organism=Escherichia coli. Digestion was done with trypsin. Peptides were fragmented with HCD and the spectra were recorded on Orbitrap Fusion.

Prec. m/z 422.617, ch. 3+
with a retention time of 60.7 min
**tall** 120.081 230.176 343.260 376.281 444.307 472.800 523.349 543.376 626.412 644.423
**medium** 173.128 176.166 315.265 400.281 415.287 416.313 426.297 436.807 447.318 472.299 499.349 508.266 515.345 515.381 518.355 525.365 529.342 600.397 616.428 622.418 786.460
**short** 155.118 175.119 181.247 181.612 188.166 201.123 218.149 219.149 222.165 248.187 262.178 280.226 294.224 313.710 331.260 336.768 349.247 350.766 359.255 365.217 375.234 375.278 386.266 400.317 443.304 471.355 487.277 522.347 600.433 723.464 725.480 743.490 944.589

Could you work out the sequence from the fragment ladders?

In neutral form, the 3+ precursor at m/z 422.617 has a mass of 1264.829 Da.

y series, C-terminal end first, starting from the mass of water plus a proton (19.018):
y1 376.281: +357.263 = K(+229.16)
y2 523.349: +147.068 = F
y3 622.418: +99.069 = V
y4 723.464: +101.046 = T
Mass difference, last y ion to MH+: 542.37 = unidentified residues

For the b series, read from the N-terminus and start from a proton (1.007):
b1 343.260: +342.253 = L/I with the terminal +229.16
b2 444.307: +101.047 = T
b3 543.376: +99.069 = V
b4 644.423: +101.047 = T
b5 743.490: +99.067 = V
From the final b ion to the whole peptide (MH+ minus water): 504.34 = a gap that fits F + K(+229.16) (order open)

The peptide that matches is [+229.1629]-LTVTVFK[+229.1629], with a calculated mass of 1264.816 Da. The steps do not tell L from I, so the letters chosen there are not shown by the ladders.

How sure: 99%
Explained peaks:
- imm. F, 120.081
- y2++, 262.178
- a1, 315.265
- b1, 343.260
- y1-NH3, 359.255
- y1, 376.281
- a2, 416.313
- b2-H2O, 426.297
- b2, 444.307
- a3, 515.381
- y2, 523.349
- b3-H2O, 525.365
- b3, 543.376
- a4, 616.428
- y3, 622.418
- b4-H2O, 626.412
- b4, 644.423
- y4, 723.464
- b5-H2O, 725.480
- b5, 743.490